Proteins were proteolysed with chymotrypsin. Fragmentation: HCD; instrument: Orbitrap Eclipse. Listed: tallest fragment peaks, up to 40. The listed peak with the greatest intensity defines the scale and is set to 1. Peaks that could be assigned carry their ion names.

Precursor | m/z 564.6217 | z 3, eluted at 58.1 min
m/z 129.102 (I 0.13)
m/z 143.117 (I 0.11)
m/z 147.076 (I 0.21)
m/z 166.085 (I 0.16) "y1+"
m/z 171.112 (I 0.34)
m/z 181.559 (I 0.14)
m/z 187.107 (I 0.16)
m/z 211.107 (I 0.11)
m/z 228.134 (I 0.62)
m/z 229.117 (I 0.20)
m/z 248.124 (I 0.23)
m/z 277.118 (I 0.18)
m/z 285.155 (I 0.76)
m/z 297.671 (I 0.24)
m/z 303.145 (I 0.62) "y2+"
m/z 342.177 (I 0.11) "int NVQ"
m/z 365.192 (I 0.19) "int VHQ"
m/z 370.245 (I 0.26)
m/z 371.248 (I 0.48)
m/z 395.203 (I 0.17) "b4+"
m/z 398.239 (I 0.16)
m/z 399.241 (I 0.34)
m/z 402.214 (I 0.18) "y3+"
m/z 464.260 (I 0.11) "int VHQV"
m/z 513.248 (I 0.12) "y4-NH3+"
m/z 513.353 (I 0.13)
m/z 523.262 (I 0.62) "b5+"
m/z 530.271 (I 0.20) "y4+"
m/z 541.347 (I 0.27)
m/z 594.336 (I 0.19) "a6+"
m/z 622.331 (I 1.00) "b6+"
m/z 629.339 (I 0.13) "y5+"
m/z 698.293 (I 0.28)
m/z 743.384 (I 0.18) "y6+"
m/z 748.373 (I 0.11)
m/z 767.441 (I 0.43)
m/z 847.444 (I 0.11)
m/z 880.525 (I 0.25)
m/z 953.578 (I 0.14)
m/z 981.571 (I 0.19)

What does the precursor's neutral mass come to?
1690.843 Da, calculated as (m/z − 1.00728) × 3.

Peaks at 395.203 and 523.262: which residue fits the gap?
The two peaks differ by 128.059; this matches glutamine (Q), residue mass 128.059.

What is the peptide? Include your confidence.
TGVHQVPTENVQVHF, 99%

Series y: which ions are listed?
y1, y2, y3, y4, y5 and y6.

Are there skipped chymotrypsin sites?
Missed sites: 0.